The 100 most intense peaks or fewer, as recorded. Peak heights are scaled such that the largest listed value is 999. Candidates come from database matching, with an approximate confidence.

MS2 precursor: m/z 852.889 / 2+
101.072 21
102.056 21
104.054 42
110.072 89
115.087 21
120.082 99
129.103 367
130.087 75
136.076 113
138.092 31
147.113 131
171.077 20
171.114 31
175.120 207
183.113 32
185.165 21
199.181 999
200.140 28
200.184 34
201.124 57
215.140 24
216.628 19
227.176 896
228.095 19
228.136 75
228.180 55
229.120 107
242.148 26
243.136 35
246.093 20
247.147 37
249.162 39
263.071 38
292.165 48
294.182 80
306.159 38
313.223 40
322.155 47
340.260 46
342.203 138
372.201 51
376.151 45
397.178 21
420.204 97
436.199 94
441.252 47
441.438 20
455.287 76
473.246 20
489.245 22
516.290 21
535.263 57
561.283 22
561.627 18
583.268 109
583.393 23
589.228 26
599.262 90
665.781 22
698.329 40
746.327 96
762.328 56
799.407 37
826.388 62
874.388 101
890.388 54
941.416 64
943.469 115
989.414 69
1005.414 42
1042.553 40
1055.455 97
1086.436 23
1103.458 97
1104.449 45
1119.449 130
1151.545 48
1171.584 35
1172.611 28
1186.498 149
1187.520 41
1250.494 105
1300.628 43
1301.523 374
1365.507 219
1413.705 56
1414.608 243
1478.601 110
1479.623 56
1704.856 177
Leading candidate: ILLDM[Oxidation]NDQYYNMR
Confidence: 0.70
Close rivals: ILLDMNDQYYNM[Oxidation]R, 0.30
Species: Bacillus subtilis; Observed mass: 1703.763 Da
Peak labels (first sequence): y1 = 175.120, y2 = 306.159, y3 = 420.204, y4 = 583.268, y5 = 746.327, y6 = 874.388, y7 = 989.414, y8 = 1103.458, y9 = 1250.494, y10 = 1365.507, y11 = 1478.601, b2 = 227.176, b3 = 340.260, b4 = 455.287, y8-NH3 = 1086.436, y9-CH4SO = 1186.498, y10-CH4SO = 1301.523, y11-CH4SO = 1414.608, a2 = 199.181, int. LD-CO = 201.124, int. LD = 229.120, int. NM = 246.093, int. DM[Oxidation] = 263.071, int. LLD = 342.203, int. LDM[Oxidation] = 376.151, Q immonium = 101.072, M immonium = 104.054, Y immonium = 136.076, a2 isotope = 200.184, b2 isotope = 228.180

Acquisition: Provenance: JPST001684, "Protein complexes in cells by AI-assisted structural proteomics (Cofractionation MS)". The sample is from Bacillus subtilis subsp. subtilis str. 168. Protease used: trypsin. The peptides were measured on Q Exactive.